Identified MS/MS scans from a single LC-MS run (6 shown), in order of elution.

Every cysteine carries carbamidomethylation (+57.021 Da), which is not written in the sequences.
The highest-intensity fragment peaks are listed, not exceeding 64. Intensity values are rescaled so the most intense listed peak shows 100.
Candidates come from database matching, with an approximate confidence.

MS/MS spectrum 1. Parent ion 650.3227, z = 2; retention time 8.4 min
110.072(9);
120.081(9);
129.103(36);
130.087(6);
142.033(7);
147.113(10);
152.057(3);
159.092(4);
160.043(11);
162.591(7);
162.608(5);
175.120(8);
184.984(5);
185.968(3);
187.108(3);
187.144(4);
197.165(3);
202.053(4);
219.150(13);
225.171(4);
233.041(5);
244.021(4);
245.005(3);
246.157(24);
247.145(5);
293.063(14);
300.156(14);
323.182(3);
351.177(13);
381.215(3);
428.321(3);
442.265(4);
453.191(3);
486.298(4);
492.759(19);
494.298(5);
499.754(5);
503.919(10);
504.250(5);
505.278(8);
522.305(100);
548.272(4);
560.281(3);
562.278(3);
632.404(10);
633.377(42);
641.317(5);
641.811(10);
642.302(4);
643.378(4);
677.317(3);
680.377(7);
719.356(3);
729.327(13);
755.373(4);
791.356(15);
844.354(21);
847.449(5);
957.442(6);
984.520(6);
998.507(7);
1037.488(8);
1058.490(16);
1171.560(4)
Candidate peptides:
- WEHKNEESLK | 0.90
Identified fragments: 147.11 y1 | 719.36 y6 | 847.45 y7 | 984.52 y8 | 492.76 y8++ | 453.19 b3 | 129.10 y1-H2O | 130.09 y1-NH3 | 351.18 y6-H2O++ | 548.27 y9-H2O++ | 677.32 b5-H2O | 641.32 precursor-H2O++ | 641.81 precursor-NH3++ | 110.07 imm(H) | 159.09 imm(W)

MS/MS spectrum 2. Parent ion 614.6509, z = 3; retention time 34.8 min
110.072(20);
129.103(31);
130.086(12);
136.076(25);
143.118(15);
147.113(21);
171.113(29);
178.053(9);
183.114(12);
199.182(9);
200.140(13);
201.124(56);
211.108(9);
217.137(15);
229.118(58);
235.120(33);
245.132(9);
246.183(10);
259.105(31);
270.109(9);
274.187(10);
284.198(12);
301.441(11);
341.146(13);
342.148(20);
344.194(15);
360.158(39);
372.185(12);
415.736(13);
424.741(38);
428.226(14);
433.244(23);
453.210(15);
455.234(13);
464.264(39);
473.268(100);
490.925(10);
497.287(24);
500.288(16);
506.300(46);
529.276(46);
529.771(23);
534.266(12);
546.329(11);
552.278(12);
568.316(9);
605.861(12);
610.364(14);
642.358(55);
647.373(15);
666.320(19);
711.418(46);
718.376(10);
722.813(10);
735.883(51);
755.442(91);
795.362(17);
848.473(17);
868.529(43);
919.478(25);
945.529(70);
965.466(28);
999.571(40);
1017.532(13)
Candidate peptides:
- GSNLPGDALGNKPDPYVK | 0.90
Identified fragments: 147.11 y1 | 246.18 y2 | 506.30 y4 | 718.38 y6 | 1017.53 y9 | 735.88 y14++ | 259.11 b3 | 372.19 b4 | 129.10 y1-H2O | 130.09 y1-NH3 | 344.19 a4 | 136.08 imm(Y)
Probably mixed in: HDLSVNEEGSQTISAQK, charge 3, m/z 614.97; its peaks: 433.24 y4 | 453.21 b4 | 546.33 y5 | 552.28 b5 | 647.37 y6 | 666.32 b6 | 795.36 b7

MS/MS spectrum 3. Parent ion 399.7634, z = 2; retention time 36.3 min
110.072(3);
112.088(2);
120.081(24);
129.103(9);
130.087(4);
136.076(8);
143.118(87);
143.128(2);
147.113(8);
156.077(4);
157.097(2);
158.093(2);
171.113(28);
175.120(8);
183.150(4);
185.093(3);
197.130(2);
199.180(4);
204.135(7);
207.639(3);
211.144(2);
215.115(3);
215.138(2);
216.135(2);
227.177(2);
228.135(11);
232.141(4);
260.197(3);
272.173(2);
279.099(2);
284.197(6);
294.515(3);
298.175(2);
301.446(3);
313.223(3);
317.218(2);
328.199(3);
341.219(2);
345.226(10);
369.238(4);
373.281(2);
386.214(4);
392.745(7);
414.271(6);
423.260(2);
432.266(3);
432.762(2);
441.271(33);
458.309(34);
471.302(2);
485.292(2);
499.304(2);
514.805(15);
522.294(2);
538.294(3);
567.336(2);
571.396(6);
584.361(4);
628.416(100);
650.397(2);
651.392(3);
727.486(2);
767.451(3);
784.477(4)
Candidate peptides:
- AVGILLGR | 0.99
Identified fragments: 175.12 y1 | 232.14 y2 | 345.23 y3 | 458.31 y4 | 571.40 y5 | 628.42 y6 | 727.49 y7 | 171.11 b2 | 228.14 b3 | 341.22 b4 | 158.09 y1-NH3 | 215.12 y2-NH3 | 328.20 y3-NH3 | 143.12 a2 | 313.22 a4 | 129.10 internal VG-CO | 157.10 internal VG | 199.18 internal IL-CO | 227.18 internal IL | 284.20 internal GIL | 112.09 imm(R-NH3)

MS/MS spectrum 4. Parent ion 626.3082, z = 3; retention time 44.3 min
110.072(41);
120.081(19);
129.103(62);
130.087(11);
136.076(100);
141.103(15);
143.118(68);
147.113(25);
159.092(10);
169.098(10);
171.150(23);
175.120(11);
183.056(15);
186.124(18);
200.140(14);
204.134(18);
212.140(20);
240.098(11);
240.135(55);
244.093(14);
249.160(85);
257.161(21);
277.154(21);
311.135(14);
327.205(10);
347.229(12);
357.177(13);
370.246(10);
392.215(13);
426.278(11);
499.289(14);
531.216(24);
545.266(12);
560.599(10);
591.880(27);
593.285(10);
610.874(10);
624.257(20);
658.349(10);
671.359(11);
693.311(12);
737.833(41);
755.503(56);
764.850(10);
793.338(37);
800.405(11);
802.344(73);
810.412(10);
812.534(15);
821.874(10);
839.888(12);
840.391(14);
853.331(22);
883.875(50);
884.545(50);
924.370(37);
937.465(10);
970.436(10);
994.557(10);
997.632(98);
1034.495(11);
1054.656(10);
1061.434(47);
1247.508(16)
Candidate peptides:
- VVGFHGDVEHENWVPR | 0.90
Identified fragments: 175.12 y1 | 186.12 y3++ | 671.36 y5 | 800.41 y6 | 937.47 y7 | 737.83 y12++ | 839.89 y14++ | 593.29 y15+++ | 171.15 a2 | 110.07 imm(H) | 120.08 imm(F) | 159.09 imm(W) | 840.39 y14++ M+1

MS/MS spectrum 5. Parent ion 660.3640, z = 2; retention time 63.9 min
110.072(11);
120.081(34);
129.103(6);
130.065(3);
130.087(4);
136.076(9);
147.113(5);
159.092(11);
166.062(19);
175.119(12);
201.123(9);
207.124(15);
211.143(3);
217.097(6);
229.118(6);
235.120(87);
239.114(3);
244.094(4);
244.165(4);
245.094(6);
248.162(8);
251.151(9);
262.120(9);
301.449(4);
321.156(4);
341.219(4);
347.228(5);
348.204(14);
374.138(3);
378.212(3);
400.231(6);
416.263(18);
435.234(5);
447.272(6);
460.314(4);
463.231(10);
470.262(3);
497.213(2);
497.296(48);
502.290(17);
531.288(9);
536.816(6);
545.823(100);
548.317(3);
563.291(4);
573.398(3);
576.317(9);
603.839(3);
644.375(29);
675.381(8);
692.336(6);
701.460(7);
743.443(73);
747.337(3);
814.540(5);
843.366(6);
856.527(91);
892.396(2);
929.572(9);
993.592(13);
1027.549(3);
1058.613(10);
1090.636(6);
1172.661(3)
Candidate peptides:
- FNEDLQLLVTK | 0.90
Identified fragments: 147.11 y1 | 248.16 y2 | 347.23 y3 | 460.31 y4 | 573.40 y5 | 701.46 y6 | 814.54 y7 | 929.57 y8 | 1058.61 y9 | 1172.66 y10 | 262.12 b2 | 747.34 b6 | 129.10 y1-H2O | 130.09 y1-NH3 | 245.09 b2-NH3 | 374.14 b3-NH3 | 120.08 imm(F)
Probably mixed in: LDPHLVLDQLR, charge 2, m/z 659.88; its peaks: 175.12 y1 | 229.12 b2 | 416.26 y3 | 463.23 b4 | 531.29 y4 | 576.32 b5 | 644.38 y5 | 675.38 b6 | 743.44 y6 | 856.53 y7 | 993.59 y8 | 1090.64 y9

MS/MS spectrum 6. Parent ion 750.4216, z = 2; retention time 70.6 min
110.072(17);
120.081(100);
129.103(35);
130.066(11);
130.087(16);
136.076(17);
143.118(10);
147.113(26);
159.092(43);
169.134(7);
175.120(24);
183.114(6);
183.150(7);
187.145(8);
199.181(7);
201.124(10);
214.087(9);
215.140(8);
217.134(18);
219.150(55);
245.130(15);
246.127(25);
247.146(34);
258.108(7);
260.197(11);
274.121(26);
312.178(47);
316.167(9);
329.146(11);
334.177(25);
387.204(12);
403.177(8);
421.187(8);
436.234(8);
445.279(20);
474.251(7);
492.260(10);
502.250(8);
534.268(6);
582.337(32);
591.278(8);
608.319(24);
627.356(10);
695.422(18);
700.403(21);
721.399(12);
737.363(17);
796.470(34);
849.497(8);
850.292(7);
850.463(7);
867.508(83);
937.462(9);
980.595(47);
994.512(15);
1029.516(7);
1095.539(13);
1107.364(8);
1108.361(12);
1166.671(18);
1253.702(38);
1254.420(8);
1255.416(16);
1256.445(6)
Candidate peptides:
- VFSWLATLHGGAIK | 0.99
Identified fragments: 147.11 y1 | 260.20 y2 | 445.28 y5 | 582.34 y6 | 695.42 y7 | 796.47 y8 | 867.51 y9 | 980.60 y10 | 1166.67 y11 | 1253.70 y12 | 627.36 y12++ | 247.15 b2 | 334.18 b3 | 129.10 y1-H2O | 130.09 y1-NH3 | 849.50 y9-H2O | 316.17 b3-H2O | 502.25 b4-H2O | 219.15 a2 | 187.15 internal TL-CO | 215.14 internal TL | 274.12 internal SW | 387.20 internal SWL | 403.18 internal FSW-H2O | 421.19 internal FSW | 110.07 imm(H) | 120.08 imm(F) | 159.09 imm(W)

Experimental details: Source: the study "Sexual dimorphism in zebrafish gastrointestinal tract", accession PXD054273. The sample material stems from Danio rerio. The digest was prepared with trypsin. Instrument: Q Exactive HF; fragmentation: HCD.